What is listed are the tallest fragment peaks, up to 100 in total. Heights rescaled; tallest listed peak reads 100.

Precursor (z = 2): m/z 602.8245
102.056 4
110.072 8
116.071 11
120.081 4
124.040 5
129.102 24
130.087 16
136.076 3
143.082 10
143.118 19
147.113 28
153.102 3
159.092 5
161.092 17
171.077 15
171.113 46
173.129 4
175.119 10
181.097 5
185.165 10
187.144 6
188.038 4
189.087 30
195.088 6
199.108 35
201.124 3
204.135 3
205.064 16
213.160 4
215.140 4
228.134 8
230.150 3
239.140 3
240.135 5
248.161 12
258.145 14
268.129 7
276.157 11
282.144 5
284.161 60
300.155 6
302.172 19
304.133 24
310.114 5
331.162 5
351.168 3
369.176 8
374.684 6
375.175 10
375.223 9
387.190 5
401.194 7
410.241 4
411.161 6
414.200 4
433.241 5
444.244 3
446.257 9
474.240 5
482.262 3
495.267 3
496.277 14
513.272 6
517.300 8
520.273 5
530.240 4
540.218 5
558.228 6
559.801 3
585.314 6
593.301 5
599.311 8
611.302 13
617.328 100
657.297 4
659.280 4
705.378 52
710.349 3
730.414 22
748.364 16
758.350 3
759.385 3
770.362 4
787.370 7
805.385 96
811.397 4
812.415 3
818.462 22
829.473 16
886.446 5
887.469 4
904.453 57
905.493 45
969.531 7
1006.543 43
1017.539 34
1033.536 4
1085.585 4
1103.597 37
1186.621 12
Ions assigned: 147.11 is y1; 276.16 is y2; 375.22 is y3; 446.26 is y4; 517.30 is y5; 705.38 is y7; 818.46 is y8; 905.49 is y9; 1006.54 is y10; 1103.60 is y11; 199.11 is b2; 300.16 is b3; 387.19 is b4; 759.39 is b8; 129.10 is y1-H2O; 130.09 is y1-NH3; 258.15 is y2-H2O; 444.24 is y9-H2O^2; 495.27 is y10-NH3^2; 1085.59 is y11-H2O; 181.10 is b2-H2O; 282.14 is b3-H2O; 369.18 is b4-H2O; 482.26 is b5-H2O; 812.42 is b9-H2O; 171.11 is a2; 284.16 is internal-TSL-H2O; 302.17 is internal-TSL; 331.16 is internal-STAA; 102.06 is imm. E
Candidates, best first:
1. TPTSLSTAAVEK [firm]
Mods: none; Elemental formula: C51H89N13O20; Calculated mass: 1203.6347 Da; Mass error: -0.2 ppm; Bond coverage: 10 of 11; Protein: Uncharacterized protein (Tb09.211.1150, Q38E40); Order not fixed by the main ion series: S6-T7

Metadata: Sample species: Trypanosoma brucei. Sample conditions: material: cells; time: bloodstream form. Proteolysis: trypsin. The measurements were made on Q Exactive. Fragment m/z values are singly charged equivalents where a charge could be assigned, and as recorded otherwise.